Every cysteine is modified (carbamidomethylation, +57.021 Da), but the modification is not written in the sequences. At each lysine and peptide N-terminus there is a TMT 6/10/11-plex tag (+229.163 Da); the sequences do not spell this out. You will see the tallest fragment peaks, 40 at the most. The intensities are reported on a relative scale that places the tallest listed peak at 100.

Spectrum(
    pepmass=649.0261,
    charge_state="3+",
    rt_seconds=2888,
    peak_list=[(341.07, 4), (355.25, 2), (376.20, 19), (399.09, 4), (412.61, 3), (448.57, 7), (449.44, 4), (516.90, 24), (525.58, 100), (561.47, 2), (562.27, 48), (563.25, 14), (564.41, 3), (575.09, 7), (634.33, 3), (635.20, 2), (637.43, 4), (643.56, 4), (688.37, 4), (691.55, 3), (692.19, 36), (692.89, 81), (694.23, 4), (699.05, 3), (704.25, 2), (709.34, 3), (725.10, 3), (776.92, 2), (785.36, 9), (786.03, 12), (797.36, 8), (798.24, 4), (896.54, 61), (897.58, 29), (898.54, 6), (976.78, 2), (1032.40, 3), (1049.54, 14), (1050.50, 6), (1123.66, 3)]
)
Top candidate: LQYYVPENFWK, high
PTMs: only the fixed ones; Chemical formula: C90[13C]8H139N17[15N]2O22; Error: +0.7 ppm; Matched intensity: 65%; Bonds covered: 6 of 10; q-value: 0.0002; Source protein: Ubiquitin carboxyl-terminal hydrolase 24 (USP24, Q9UPU5); Residues: 1747-1757; Measured neutral mass: 1944.056 Da
Fragment ions: y3^2+ (355.25); y1 (376.20); y6^2+ (525.58); y2 (562.27); y2 13C (563.25); b3 (634.33); b9^2+ (692.19); y3 (709.34); b10^2+ (785.36); b4 (797.36); b4 13C (798.24); b5 (896.54); b5 13C (897.58); y6 (1049.54); y6 13C (1050.50)

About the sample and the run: Sample origin: Homo sapiens. Lysates reduced (TCEP), alkylated (iodoacetamide), SP3 on-bead Lys-C/trypsin digestion, TMT labelling, pooling, high-pH reversed-phase fractionation into 24 fractions; LC-MS/MS with FAIMS on Orbitrap Fusion. Recorded for this sample: material: cell line lysate. The proteins were cleaved with trypsin. The peptide ions were fragmented by CID; the mass spectrometer was Orbitrap Fusion. Fragment masses are of low resolution, good to about 0.5 m/z.